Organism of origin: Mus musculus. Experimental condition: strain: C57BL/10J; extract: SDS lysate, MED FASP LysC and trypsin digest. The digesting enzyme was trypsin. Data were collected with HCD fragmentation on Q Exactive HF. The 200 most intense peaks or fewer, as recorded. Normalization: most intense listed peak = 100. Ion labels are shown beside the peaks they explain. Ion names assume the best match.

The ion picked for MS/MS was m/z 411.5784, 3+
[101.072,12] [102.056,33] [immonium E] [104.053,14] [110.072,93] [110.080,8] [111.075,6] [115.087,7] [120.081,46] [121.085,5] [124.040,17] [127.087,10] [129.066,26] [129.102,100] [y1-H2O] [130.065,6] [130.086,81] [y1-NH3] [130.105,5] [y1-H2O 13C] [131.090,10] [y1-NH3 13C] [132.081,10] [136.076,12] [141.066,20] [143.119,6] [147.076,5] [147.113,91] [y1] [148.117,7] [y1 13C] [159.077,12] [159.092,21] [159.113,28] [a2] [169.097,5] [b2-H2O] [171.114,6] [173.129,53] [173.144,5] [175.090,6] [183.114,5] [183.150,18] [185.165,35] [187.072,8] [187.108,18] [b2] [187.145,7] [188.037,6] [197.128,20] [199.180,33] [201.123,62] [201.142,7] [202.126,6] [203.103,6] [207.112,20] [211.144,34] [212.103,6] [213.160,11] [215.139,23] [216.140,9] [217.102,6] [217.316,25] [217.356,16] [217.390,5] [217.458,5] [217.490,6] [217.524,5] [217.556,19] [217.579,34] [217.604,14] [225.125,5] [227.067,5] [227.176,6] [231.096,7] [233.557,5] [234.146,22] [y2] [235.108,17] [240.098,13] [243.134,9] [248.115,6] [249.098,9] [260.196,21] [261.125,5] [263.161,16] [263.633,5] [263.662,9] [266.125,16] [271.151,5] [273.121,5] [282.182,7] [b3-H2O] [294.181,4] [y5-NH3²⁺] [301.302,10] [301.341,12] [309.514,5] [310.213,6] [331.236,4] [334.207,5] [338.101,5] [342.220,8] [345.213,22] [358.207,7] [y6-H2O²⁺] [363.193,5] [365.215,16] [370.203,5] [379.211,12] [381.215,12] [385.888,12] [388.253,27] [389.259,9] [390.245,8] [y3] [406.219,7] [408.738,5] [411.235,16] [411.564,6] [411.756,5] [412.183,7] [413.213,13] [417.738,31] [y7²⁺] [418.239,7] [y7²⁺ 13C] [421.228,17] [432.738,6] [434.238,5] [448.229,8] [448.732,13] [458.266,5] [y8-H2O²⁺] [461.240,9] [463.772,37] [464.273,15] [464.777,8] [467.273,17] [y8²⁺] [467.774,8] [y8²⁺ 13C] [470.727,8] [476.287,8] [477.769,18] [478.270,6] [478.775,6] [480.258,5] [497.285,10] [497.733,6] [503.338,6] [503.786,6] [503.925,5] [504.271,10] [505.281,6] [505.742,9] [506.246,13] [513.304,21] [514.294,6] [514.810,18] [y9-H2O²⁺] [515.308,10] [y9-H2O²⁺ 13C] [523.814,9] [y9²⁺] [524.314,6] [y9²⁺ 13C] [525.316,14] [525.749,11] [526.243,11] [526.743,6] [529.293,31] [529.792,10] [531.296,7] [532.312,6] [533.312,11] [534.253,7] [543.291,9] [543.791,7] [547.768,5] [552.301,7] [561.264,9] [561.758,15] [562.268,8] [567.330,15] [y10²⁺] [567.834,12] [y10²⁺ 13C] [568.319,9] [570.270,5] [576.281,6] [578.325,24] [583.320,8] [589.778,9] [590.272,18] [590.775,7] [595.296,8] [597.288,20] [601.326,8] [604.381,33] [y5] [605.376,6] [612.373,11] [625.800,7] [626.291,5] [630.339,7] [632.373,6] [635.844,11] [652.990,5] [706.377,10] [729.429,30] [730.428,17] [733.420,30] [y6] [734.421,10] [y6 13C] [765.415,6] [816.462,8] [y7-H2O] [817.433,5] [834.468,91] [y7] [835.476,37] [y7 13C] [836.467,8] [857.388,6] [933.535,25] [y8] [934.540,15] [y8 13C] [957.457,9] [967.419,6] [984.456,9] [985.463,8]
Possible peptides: {"VSLVTETLRSK": 0.99}
Calculated mass: 1231.7136 Da; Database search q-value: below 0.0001; Organism: Mus musculus; Observed mass: 1231.713 Da; Order taken from the database: T7-L8